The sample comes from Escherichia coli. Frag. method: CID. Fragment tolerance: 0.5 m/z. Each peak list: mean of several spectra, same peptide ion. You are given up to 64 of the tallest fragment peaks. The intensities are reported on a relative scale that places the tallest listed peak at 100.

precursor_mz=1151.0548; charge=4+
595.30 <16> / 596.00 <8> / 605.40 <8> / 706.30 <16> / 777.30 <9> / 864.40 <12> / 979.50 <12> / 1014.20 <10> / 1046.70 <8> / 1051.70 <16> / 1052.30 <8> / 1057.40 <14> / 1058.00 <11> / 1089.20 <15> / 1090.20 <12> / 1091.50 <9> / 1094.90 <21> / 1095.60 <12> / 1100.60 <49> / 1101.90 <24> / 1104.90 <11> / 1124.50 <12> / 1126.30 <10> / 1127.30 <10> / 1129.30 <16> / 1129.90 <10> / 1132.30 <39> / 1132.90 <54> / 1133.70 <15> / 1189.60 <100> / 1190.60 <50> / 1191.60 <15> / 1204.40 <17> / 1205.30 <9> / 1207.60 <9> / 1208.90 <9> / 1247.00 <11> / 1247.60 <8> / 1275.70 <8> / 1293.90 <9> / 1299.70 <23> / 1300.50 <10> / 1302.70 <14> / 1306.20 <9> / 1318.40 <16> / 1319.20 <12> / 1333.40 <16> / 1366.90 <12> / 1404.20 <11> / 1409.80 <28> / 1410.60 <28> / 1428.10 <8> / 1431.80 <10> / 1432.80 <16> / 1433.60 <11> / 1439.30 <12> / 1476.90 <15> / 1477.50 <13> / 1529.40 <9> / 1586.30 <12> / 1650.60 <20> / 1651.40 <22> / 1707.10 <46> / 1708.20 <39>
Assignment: IAKEPISMETPIGDDEDSHLGDFIEDTTLELPLDSATTESLR (probable)
Modified residues: none; Theoretical neutral mass: 4600.1902 Da; Backbone bonds with an ion: 14 of 41; Order not shown by the fragments: I1-T10, P11-D22, F23-I24, E25-D26, P32-L33, E39-R42
Ions assigned:
595.30 <16> <y11²⁺> / 596.00 <8> <unknown> / 605.40 <8> <y5> / 706.30 <16> <y6> / 777.30 <9> <y7> / 864.40 <12> <y8> / 979.50 <12> <y9> / 1014.20 <10> <unknown> / 1046.70 <8> <unknown> / 1051.70 <16> <unknown> / 1052.30 <8> <unknown> / 1057.40 <14> <unknown> / 1058.00 <11> <unknown> / 1089.20 <15> <unknown> / 1090.20 <12> <unknown> / 1091.50 <9> <unknown> / 1094.90 <21> <unknown> / 1095.60 <12> <unknown> / 1100.60 <49> <b10> / 1101.90 <24> <unknown> / 1104.90 <11> <unknown> / 1124.50 <12> <unknown> / 1126.30 <10> <y20²⁺> / 1127.30 <10> <unknown> / 1129.30 <16> <unknown> / 1129.90 <10> <unknown> / 1132.30 <39> <unknown> / 1132.90 <54> <unknown> / 1133.70 <15> <unknown> / 1189.60 <100> <y11> / 1190.60 <50> <y11 iso1> / 1191.60 <15> <unknown> / 1204.40 <17> <unknown> / 1205.30 <9> <unknown> / 1207.60 <9> <unknown> / 1208.90 <9> <unknown> / 1247.00 <11> <unknown> / 1247.60 <8> <unknown> / 1275.70 <8> <unknown> / 1293.90 <9> <unknown> / 1299.70 <23> <unknown> / 1300.50 <10> <unknown> / 1302.70 <14> <y12> / 1306.20 <9> <b24²⁺> / 1318.40 <16> <unknown> / 1319.20 <12> <unknown> / 1333.40 <16> <unknown> / 1366.90 <12> <b38³⁺> / 1404.20 <11> <unknown> / 1409.80 <28> <unknown> / 1410.60 <28> <unknown> / 1428.10 <8> <b26²⁺> / 1431.80 <10> <y13> / 1432.80 <16> <unknown> / 1433.60 <11> <unknown> / 1439.30 <12> <unknown> / 1476.90 <15> <unknown> / 1477.50 <13> <unknown> / 1529.40 <9> <b28²⁺> / 1586.30 <12> <unknown> / 1650.60 <20> <b30²⁺> / 1651.40 <22> <unknown> / 1707.10 <46> <b31²⁺> / 1708.20 <39> <unknown>